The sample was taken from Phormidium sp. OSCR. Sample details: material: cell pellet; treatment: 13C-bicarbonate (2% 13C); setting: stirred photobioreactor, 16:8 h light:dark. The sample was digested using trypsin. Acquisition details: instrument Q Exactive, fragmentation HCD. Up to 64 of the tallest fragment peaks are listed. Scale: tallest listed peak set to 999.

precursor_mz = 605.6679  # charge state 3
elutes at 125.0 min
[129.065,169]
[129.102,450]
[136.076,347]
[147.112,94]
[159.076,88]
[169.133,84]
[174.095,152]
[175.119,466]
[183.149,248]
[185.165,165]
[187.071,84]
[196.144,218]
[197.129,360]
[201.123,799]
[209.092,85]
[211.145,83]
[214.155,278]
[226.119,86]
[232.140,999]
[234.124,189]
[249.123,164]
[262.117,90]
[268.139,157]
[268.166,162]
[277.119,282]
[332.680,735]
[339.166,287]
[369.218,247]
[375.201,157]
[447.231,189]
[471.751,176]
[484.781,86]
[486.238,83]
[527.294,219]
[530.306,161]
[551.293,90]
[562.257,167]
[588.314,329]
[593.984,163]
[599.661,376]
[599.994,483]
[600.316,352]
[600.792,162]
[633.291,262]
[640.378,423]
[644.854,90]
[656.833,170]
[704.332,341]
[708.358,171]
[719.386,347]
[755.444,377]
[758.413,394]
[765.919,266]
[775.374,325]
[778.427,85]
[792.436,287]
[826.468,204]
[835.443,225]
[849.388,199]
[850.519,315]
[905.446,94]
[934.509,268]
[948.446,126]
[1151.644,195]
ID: QRLELPIVSDRFEGR
ID confidence: 99%
Molecular formula: C79H131N25O24 | Theoretical neutral mass: 1813.9799 Da | Precursor mass error: +1.1 ppm | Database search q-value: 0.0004 | Observed mass: 1813.982 Da | Order not shown by the fragments: Q1-R2, L3-E4, V8-D10, R11-E13
Fragment assignments: 232.140 (y2); 332.680 (y5(2+)); 599.994 (p-NH3(3+)); 175.119 (y1); 640.378 (b5); 599.661 (p-H2O(3+)); 719.386 (b12-NH3(2+)); 588.314 (y10(2+)); 850.519 (b7); 792.436 (b13(2+)); 277.119 (FE internal); 765.919 (y13(2+)); 183.149 (LP-CO internal); 369.218 (b6(2+)); 835.443 (y14-NH3(2+)); 527.294 (b4); 849.388 (y7-NH3); 1151.644 (b10); 249.123 (FE-CO internal); 268.139 (b2-NH3); 948.446 (y8-NH3); 644.854 (y11(2+)); 159.076 (EG-CO internal); 187.071 (EG internal); 211.145 (LP internal)